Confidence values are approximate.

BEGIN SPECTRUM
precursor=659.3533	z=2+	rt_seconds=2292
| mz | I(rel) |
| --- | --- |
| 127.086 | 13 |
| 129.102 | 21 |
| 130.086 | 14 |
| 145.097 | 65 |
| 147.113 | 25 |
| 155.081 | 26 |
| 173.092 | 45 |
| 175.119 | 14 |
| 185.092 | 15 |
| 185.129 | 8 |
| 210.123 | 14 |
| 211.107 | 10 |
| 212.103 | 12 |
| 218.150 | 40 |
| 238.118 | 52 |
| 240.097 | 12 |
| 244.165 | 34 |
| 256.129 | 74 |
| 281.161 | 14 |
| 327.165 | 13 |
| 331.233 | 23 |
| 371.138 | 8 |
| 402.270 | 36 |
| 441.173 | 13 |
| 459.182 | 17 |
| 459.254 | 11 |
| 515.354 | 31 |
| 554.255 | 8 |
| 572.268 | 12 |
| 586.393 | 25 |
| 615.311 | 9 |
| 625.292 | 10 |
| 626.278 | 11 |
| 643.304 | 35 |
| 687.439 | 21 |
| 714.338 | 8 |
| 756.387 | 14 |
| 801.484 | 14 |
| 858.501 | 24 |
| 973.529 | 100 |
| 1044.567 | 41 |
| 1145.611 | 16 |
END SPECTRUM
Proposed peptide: ATTAN(deam)GNTALAIAK (confident, 99%)
Mods: deamidation on N5 | Calculated monoisotopic mass: 1316.6936 Da | Error: -1.2 ppm | Share of listed intensity explained: 66% | Protein: Ankyrin-2 (ANK2, Q01484) | Protein's organism: Homo sapiens | Observed mass: 1316.692 Da
Ion assignments: y1 = 147.11 | y2 = 218.15 | y3 = 331.23 | y4 = 402.27 | y5 = 515.35 | y6 = 586.39 | y7 = 687.44 | y8 = 801.48 | y9 = 858.50 | y10 = 973.53 | y11 = 1044.57 | y12 = 1145.61 | b2 = 173.09 | y1-H2O = 129.10 | y1-NH3 = 130.09 | b2-H2O = 155.08 | b3-H2O = 256.13 | b4-H2O = 327.17 | a2 = 145.10 | internal-AL = 185.13

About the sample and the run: In terms of species, the sample is from Homo sapiens. Conditions of this sample: clinical group: histologically normal; time: adult; material: retina; extract: basic reversed-phase peptide fractionation; method: basic reversed-phase fractionation, LTQ Orbitrap Elite; fraction: 24. Fragmented using HCD.